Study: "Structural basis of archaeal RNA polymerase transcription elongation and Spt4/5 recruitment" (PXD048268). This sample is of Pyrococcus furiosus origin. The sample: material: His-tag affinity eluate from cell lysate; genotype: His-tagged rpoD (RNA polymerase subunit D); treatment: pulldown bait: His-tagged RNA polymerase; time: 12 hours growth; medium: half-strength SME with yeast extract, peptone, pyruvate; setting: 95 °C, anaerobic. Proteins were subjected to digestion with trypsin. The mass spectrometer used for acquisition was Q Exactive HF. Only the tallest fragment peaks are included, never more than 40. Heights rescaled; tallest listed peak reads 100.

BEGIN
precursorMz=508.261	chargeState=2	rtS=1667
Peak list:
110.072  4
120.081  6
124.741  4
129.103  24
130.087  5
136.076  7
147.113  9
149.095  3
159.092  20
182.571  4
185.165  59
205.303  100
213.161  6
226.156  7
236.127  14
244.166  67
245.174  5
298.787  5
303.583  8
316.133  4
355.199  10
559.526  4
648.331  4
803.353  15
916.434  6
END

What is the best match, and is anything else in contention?
VLDEWEPK, probability 99%

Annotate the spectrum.
129.103,y1-18
130.087,y1-17
147.113,y1
159.092,imm(W)
185.165,a2
213.161,b2
226.156,y2-18
244.166,y2
316.133,EW internal
355.199,y3-18
803.353,y6

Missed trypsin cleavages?
Count: 0.

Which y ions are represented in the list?
y1, y2 and y6.

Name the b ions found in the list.
b2.

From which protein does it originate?
Small ribosomal subunit protein uS5 (rps5, Q8U017), residues 12 to 19.